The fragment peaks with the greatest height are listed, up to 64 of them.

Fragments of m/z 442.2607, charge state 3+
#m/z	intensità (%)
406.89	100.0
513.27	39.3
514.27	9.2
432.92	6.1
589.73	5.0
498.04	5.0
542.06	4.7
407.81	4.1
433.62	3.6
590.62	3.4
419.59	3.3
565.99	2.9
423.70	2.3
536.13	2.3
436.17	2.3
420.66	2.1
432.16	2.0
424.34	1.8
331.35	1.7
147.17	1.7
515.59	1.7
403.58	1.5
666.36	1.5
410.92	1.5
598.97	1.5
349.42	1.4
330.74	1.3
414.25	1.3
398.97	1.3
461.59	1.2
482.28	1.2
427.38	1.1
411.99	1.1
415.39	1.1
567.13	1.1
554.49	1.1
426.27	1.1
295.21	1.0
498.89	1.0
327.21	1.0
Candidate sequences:
- RAVADIRPDLAK (prob. 0.90)
PTMs: none
Precursor mass error: -1.5 ppm
Bonds covered: 2 of 11
Taxon: Trypanosoma brucei
Precursor neutral mass: 1323.760 Da
Marked peaks: {"406.89": "y7^2", "498.04": "b9^2", "513.27": "b5", "514.27": "b5 M+1"}

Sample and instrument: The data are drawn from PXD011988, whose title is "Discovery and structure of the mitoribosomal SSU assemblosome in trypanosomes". Sample origin: Trypanosoma brucei brucei TREU927. Reduction (TCEP), alkylation (iodoacetamide), Lys-C and trypsin digestion, Sep-Pak tC18 cleanup; LC-MS/MS on LTQ Orbitrap Elite, 120,000 resolution MS1, ion trap fragmentation. Cleavage enzyme: trypsin. Spectrometer: LTQ Orbitrap Elite. The fragment scans are low resolution (about ±0.5 m/z).